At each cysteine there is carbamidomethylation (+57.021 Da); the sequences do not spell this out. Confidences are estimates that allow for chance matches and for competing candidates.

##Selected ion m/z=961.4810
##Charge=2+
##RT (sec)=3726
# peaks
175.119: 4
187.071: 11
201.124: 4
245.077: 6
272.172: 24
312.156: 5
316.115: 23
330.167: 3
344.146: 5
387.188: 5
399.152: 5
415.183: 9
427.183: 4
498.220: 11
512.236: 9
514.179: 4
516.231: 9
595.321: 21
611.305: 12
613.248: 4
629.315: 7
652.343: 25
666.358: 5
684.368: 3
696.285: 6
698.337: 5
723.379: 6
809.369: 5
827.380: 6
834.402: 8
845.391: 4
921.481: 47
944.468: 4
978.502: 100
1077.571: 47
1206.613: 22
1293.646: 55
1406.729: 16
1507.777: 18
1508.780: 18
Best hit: ADEVTLSEVGPTAGPPEPR (confident)
Chemical formula: C82H132N22O31
Monoisotopic mass: 1920.9429 Da
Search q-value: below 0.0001
Interpreted peaks:
| m/z | ion |
|---|---|
| 175.119 | y1 |
| 272.172 | y2 |
| 595.321 | y5 |
| 652.343 | y6 |
| 723.379 | y7 |
| 921.481 | y9 |
| 978.502 | y10 |
| 1077.571 | y11 |
| 1206.613 | y12 |
| 1293.646 | y13 |
| 1406.729 | y14 |
| 1507.777 | y15 |
| 187.071 | b2 |
| 316.115 | b3 |
| 415.183 | b4 |
| 516.231 | b5 |
| 629.315 | b6 |
| 845.391 | b8 |
| 498.220 | b5-H2O |
| 611.305 | b6-H2O |
| 698.337 | b7-H2O |
| 827.380 | b8-H2O |
| 387.188 | a4 |
| 201.124 | internal-VT |
| 245.077 | internal-DE |
| 312.156 | internal-EVT-H2O |
| 330.167 | internal-EVT |
| 344.146 | internal-DEV |
| 1508.780 | y15 isotope |

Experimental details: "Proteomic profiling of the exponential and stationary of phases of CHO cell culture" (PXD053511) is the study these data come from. Sample source (organism): Cricetulus griseus. The sample: strain: CHO-K1GS (non-antibody producing); material: cell pellet; medium: CD FortiCHO with 4 mM L-glutamine; treatment: cycloheximide before harvest; dose: 100 µg/ml for 5 min; time: 96 h (exponential phase). Digestion enzyme: trypsin. The mass spectrometer used was Orbitrap Eclipse, with HCD as the fragmentation method.